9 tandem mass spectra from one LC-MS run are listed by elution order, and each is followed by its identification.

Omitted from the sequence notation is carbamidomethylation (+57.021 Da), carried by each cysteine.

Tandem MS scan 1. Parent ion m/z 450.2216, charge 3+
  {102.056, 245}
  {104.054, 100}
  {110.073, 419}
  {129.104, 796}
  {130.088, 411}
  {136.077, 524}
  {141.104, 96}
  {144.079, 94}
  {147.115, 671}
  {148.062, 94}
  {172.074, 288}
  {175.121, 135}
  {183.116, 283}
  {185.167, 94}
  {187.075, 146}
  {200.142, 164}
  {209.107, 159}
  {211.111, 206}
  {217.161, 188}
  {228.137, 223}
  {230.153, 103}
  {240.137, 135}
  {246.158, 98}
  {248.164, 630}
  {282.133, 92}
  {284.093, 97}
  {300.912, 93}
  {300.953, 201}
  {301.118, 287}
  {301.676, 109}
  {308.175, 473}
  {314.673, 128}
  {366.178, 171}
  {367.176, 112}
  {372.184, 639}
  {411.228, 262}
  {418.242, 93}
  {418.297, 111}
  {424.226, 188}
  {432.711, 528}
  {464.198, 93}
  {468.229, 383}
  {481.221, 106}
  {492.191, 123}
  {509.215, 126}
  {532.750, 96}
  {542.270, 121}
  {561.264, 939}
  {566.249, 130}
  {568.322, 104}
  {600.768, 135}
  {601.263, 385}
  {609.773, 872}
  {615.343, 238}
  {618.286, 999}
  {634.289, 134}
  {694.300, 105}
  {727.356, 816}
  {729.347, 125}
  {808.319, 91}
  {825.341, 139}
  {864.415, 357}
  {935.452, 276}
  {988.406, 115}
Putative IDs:
- INGEAHGQMYTK (99%)
Precursor mass error: +13.9 ppm
From protein: Gfo/Idh/MocA family oxidoreductase (RAK27_01730, A0AAW9JYF8)
Taxon: Carnobacterium maltaromaticum
Order not shown by the fragments: G7-Q8
Matched peaks: immonium E = 102.06; immonium M = 104.05; immonium H = 110.07; y1-H2O = 129.10; y1-NH3 = 130.09; immonium Y = 136.08; internal-NG-CO = 144.08; y1 = 147.12; internal-NG = 172.07; internal-GE = 187.08; a2 = 200.14; internal-AH = 209.11; b2-NH3 = 211.11; b2 = 228.14; y2-H2O = 230.15; y2 = 248.16; internal-NGE = 301.12; y3 = 411.23; y7 2+ = 432.71; y8 2+ = 468.23; y9 2+ = 532.75; y4 = 542.27; y10 2+ = 561.26; y11-NH3 2+ = 609.77; y11 2+ = 618.29; y6 = 727.36; y7 = 864.42; y8 = 935.45

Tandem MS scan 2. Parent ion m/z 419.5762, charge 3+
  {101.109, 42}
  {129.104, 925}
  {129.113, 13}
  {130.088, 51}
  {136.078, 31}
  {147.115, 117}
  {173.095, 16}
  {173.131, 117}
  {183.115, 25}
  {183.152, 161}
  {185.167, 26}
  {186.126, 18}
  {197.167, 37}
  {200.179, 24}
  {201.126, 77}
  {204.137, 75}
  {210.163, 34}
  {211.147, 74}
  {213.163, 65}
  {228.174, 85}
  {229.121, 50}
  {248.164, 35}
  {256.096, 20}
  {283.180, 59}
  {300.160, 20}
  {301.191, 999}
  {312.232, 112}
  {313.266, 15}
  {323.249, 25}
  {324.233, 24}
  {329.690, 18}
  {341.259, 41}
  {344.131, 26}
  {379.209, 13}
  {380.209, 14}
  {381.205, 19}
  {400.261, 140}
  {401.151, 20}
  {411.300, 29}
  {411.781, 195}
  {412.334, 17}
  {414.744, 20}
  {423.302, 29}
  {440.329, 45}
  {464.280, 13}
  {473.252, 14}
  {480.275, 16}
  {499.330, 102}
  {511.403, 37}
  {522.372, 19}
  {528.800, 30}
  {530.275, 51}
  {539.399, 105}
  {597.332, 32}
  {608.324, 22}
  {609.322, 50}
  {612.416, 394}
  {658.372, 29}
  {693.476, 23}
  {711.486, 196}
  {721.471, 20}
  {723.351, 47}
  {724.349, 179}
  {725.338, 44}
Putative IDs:
- TVEVAVKGPGSGR (90%)
Precursor mass error: +14.6 ppm
Order not shown by the fragments: T1-V2, A5-V6, P9-R13
Matched peaks: immonium K = 101.11; a2 = 173.13; b2-H2O = 183.12; b2 = 201.13; y7 2+ = 329.69; y9 2+ = 414.74; y10 2+ = 464.28; y5 = 473.25; y11 2+ = 528.80; y6 = 530.28; y7 = 658.37
Likely also present: KVIVVPGK (2+, m/z 420.29): y1 = 147.12; y2 = 204.14; b2 = 228.17; y3 = 301.19; b3 = 341.26; y4 = 400.26; b4 = 440.33; y5 = 499.33; b5 = 539.40; y6 = 612.42; b7 = 693.48; y7 = 711.49

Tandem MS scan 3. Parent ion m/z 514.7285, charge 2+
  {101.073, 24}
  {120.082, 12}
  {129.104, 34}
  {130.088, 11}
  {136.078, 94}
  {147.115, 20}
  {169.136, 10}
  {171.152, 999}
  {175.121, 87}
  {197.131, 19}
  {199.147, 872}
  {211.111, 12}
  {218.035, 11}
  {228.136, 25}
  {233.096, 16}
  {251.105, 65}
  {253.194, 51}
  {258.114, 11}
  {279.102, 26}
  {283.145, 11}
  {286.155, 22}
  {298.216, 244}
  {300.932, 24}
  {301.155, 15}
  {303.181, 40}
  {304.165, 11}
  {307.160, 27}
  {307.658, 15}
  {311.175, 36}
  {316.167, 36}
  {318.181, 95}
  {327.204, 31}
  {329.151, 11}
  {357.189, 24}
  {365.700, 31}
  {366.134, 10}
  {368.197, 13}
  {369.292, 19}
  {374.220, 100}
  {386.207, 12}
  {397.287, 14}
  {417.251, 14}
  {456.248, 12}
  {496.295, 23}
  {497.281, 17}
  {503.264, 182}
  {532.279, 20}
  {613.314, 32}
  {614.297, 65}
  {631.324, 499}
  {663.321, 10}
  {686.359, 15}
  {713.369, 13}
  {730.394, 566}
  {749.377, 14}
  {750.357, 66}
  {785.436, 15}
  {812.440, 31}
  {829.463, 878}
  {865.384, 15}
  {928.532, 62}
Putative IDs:
- YDSMVEER (90%)
Precursor mass error: +14.0 ppm
From protein: ABC transporter ATP-binding protein (RAK27_02130, A0AAW9JUZ0)
Taxon: Carnobacterium maltaromaticum
Order not shown by the fragments: V5-E6
Matched peaks: immonium Y = 136.08; y1 = 175.12; a2 = 251.11; b2 = 279.10; y2-H2O = 286.16; y2 = 304.17; b3 = 366.13; y4 = 532.28; y5 = 663.32; y6 = 750.36; y7 = 865.38
Likely also present: VVVVQEAQR (2+, m/z 514.31): b2 = 199.15; b3 = 298.22; y2 = 303.18; y3 = 374.22; b4 = 397.29; y4 = 503.26; y5 = 631.32; y6 = 730.39; y7 = 829.46; y8 = 928.53

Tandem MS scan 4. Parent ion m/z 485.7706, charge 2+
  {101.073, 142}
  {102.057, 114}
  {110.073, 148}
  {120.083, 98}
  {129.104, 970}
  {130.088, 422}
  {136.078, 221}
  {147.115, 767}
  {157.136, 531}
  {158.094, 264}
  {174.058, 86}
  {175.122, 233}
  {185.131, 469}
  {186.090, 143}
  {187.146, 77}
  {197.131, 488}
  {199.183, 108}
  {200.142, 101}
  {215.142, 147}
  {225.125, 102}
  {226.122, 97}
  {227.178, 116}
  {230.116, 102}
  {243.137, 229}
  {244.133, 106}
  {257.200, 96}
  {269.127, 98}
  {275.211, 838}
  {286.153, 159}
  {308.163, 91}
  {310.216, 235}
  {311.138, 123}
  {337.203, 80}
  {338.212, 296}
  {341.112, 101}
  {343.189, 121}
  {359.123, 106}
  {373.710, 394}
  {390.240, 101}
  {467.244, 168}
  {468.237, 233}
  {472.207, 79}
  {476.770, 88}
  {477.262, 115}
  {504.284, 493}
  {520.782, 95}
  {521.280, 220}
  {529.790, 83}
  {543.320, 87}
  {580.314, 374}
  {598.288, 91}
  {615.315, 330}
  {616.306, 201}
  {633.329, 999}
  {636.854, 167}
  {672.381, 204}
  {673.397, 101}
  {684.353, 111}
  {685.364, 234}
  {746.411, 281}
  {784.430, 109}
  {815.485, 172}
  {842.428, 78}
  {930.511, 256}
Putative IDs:
- [Gln->pyro-Glu]-QLIENDKK (99%)
Precursor mass error: +13.9 ppm
From protein: Protein translocase subunit SecA (secA, A0AAW9JZ44)
Taxon: Carnobacterium maltaromaticum
Order not shown by the fragments: Q1-L2
Matched peaks: immonium Q = 101.07; immonium E = 102.06; y1-H2O = 129.10; y1-NH3 = 130.09; y1 = 147.12; a2 = 197.13; internal-LI-CO = 199.18; internal-IE-CO = 215.14; b2 = 225.13; internal-LI = 227.18; internal-IE = 243.14; y4-NH3 2+ = 244.13; y2-H2O = 257.20; y2 = 275.21; y5-H2O 2+ = 308.16; a3 = 310.22; b3 = 338.21; internal-END-H2O = 341.11; internal-END = 359.12; y6 2+ = 373.71; y3 = 390.24; internal-IEND = 472.21; precursor-NH3 2+ = 477.26; y4 = 504.28; y5-H2O = 615.32; y5-NH3 = 616.31; y5 = 633.33; y6 = 746.41

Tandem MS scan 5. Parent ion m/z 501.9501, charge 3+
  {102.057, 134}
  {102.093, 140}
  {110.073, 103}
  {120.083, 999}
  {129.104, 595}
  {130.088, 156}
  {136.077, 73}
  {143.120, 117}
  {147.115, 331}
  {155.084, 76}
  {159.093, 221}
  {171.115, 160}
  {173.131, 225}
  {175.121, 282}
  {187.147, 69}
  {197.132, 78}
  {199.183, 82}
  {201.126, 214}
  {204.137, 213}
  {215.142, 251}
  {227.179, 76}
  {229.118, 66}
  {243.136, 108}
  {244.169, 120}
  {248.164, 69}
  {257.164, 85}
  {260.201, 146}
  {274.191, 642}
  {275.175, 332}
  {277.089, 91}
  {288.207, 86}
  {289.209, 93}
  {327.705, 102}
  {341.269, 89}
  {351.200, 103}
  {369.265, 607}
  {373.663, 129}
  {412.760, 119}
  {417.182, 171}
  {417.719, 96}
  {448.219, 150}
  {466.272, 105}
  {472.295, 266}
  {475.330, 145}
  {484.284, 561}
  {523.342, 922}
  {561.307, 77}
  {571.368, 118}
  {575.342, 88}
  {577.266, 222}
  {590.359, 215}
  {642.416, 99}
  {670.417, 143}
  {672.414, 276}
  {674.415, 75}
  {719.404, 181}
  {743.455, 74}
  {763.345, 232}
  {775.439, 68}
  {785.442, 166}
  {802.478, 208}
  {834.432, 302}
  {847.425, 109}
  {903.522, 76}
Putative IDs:
- RVLPGFDEDSKIK (99%)
Precursor mass error: +12.7 ppm
From protein: DUF1846 domain-containing protein (RAK27_14905, A0AAW9JT05)
Taxon: Carnobacterium maltaromaticum
Order not shown by the fragments: R1-L3, P4-G5, S10-K11
Matched peaks: immonium E = 102.06; immonium F = 120.08; y1-H2O = 129.10; y1-NH3 = 130.09; y1 = 147.12; y2 = 260.20; a3 = 341.27; y6-H2O 2+ = 351.20; b3 = 369.27; internal-PGFD = 417.18; y7 2+ = 417.72; y4 = 475.33; b5 = 523.34; y5 = 590.36; a6 = 642.42; b6 = 670.42; y6 = 719.40; b7 = 785.44; y7 = 834.43

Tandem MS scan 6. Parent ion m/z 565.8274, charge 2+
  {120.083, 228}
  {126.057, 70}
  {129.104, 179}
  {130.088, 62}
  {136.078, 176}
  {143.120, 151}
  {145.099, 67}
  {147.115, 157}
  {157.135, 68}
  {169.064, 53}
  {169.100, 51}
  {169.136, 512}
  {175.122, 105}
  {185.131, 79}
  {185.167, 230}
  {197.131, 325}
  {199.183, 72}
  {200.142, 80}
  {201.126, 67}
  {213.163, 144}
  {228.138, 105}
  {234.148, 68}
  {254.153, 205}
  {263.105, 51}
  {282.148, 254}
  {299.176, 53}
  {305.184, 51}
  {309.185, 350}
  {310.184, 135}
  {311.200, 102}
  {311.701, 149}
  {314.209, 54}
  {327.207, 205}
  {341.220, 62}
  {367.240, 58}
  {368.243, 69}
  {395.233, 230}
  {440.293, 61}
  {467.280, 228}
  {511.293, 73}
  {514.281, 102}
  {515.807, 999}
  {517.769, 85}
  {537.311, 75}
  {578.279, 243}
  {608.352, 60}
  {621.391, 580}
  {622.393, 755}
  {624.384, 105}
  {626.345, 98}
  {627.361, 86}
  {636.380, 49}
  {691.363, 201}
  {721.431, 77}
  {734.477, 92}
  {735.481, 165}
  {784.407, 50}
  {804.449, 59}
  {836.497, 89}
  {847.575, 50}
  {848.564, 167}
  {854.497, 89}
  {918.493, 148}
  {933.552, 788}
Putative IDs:
- VLNLLGM[Oxidation]AQR (90%)
Precursor mass error: +11.0 ppm
From protein: YlxQ-related RNA-binding protein (RAK27_05615, A0AAW9K422)
Taxon: Carnobacterium maltaromaticum
Order not shown by the fragments: V1-L2, G6-Q9
Matched peaks: y1 = 175.12; a2 = 185.17; b2 = 213.16; b3-NH3 = 310.18; b3 = 327.21; b4 = 440.29; y5-CH4SO = 514.28; y5 = 578.28; y6-CH4SO = 627.36; y6 = 691.36; y7 = 804.45; y8-CH4SO = 854.50; y8 = 918.49
Likely also present: VPPSLVNIYK (2+, m/z 565.34): y1 = 147.12; b2 = 197.13; y4 = 537.31; y5 = 636.38; y7 = 836.50; y8 = 933.55

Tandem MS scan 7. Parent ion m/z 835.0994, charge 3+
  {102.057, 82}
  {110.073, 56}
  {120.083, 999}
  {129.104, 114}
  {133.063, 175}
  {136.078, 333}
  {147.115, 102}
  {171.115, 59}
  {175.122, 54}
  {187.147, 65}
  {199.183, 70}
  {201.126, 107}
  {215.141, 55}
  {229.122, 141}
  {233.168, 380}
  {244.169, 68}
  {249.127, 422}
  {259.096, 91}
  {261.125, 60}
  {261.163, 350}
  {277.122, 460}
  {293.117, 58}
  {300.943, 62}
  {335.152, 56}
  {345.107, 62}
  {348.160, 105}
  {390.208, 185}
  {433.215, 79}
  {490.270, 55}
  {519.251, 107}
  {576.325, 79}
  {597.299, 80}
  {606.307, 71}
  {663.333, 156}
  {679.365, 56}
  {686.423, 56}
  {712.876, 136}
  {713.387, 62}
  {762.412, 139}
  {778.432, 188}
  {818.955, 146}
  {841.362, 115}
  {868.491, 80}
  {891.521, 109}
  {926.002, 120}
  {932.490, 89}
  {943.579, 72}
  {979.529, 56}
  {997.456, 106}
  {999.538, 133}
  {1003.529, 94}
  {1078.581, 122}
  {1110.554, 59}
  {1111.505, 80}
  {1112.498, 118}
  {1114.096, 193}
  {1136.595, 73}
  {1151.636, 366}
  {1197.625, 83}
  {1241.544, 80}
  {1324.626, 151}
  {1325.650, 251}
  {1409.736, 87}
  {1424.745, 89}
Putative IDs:
- FEAGTFDVIVVGAGHAGSEAALASAR (90%)
Precursor mass error: +10.4 ppm
From protein: tRNA uridine 5-carboxymethylaminomethyl modification enzyme MnmG (mnmG, A0AAW9JS94)
Taxon: Carnobacterium maltaromaticum
Order not shown by the fragments: F1-E2, G4-T5, G12-A13, G14-H15, G17-A25
Matched peaks: immonium E = 102.06; immonium H = 110.07; immonium F = 120.08; y1 = 175.12; a2 = 249.13; b2 = 277.12; b3 = 348.16; y15 2+ = 663.33; y16 2+ = 712.88; y17 2+ = 762.41; y18 2+ = 818.96; y19 2+ = 868.49; y20 2+ = 926.00; y10 = 932.49; y21 2+ = 999.54; y11 = 1003.53; y23 2+ = 1078.58; y24 2+ = 1114.10; y13 = 1197.63; y16 = 1424.75
Likely also present: FLEEPYLPHAIVGAN (2+, m/z 835.45): y1 = 133.06; y3 = 261.13; b2 = 261.16; b3 = 390.21; b4 = 519.25; y8 = 778.43; y9 = 891.52; y11 = 1151.64

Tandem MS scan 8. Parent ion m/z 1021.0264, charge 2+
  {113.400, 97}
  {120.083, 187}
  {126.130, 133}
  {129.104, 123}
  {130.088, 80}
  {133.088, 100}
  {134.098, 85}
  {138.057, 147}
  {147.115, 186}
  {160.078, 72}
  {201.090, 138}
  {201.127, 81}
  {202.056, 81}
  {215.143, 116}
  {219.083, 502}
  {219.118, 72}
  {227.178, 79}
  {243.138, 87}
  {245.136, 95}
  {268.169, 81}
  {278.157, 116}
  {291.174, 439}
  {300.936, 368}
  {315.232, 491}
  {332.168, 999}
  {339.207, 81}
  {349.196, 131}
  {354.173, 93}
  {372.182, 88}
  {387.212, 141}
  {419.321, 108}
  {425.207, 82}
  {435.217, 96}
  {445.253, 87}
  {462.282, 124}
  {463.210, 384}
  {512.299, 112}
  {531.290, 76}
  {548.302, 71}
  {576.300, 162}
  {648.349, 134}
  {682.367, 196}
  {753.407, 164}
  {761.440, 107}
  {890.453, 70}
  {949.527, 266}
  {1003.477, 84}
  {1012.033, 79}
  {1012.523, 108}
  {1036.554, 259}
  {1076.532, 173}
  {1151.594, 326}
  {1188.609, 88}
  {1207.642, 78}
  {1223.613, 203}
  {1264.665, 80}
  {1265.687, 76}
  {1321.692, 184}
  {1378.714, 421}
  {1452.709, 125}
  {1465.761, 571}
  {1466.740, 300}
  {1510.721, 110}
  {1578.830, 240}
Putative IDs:
- AM[Oxidation]LMLSGGIDSPVAGYLAMK (99%)
Precursor mass error: +14.1 ppm
From protein: Probable tRNA sulfurtransferase (thiI, A0AAW9JY19)
Taxon: Carnobacterium maltaromaticum
Order not shown by the fragments: A1-M2, P12-V13, G15-Y16
Matched peaks: y1-H2O = 129.10; y1-NH3 = 130.09; y1 = 147.12; internal-LS = 201.13; b2 = 219.08; internal-LM = 245.14; b3-CH4SO = 268.17; y2 = 278.16; b3 = 332.17; y3 = 349.20; a4 = 435.22; y4-NH3 = 445.25; y4 = 462.28; b4 = 463.21; b5-CH4SO = 512.30; a5 = 548.30; b5 = 576.30; y6 = 682.37; y7 = 753.41; b9 = 890.45; y9 = 949.53; precursor-H2O 2+ = 1012.03; precursor-NH3 2+ = 1012.52; y10 = 1036.55; y11 = 1151.59; y12 = 1264.67; y13 = 1321.69; y14 = 1378.71; y15 = 1465.76; y16 = 1578.83

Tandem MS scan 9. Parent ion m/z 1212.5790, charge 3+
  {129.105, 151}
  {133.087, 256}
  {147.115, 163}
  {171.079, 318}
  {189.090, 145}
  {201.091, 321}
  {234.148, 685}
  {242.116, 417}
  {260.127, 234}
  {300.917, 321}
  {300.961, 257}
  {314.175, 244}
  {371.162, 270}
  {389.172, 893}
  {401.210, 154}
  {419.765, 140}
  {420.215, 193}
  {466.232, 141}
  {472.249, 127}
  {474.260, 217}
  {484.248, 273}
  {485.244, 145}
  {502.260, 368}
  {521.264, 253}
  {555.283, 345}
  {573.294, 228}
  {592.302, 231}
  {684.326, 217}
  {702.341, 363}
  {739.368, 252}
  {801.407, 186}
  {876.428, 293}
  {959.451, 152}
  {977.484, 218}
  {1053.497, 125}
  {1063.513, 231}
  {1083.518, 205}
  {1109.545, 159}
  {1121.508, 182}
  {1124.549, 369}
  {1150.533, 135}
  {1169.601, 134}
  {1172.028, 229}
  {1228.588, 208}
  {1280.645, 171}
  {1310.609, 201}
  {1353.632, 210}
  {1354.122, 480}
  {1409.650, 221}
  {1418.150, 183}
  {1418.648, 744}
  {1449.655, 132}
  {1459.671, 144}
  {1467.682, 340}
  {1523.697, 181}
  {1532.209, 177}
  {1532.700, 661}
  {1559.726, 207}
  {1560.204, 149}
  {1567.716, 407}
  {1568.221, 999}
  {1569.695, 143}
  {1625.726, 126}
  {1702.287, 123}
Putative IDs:
- TSAELAEVESYLTHSTSFNCQGVFTHFATADSK (99%)
Precursor mass error: +17.3 ppm
From protein: Alanine racemase (alr, A0AAW9JZ65)
Taxon: Carnobacterium maltaromaticum
Order not shown by the fragments: T1-S2, S10-Y11, H14-Q21, G22-V23, A30-D31
Matched peaks: y1-H2O = 129.11; y1 = 147.12; b2-H2O = 171.08; b2 = 189.09; internal-AE = 201.09; y2 = 234.15; b3-H2O = 242.12; b3 = 260.13; internal-AEL = 314.18; b4-H2O = 371.16; b4 = 389.17; internal-SAEL = 401.21; y4 = 420.22; a5 = 474.26; b5-H2O = 484.25; b5 = 502.26; y5 = 521.26; b6-H2O = 555.28; b6 = 573.29; y6 = 592.30; b7-H2O = 684.33; b7 = 702.34; y7 = 739.37; b8 = 801.41; y8 = 876.43; y9 = 977.48; y20 2+ = 1121.51; y10 = 1124.55; y21 2+ = 1172.03; y22 2+ = 1228.59; y12 = 1280.65; y24 2+ = 1353.63; y24 2+ 13C = 1354.12; y25-NH3 2+ = 1409.65; y25 2+ = 1418.15; y26 2+ = 1467.68; y27-NH3 2+ = 1523.70; y27 2+ = 1532.21; y28 2+ = 1567.72; y28 2+ 13C = 1568.22

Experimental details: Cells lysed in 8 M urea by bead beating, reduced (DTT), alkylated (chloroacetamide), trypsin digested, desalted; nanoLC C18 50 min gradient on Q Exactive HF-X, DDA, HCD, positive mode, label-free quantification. Sample details: material: bacterial cells; medium: meat simulation medium; time: exponential growth phase. The enzyme used for digestion was trypsin. MS instrument: Q Exactive HF-X | fragmentation: HCD.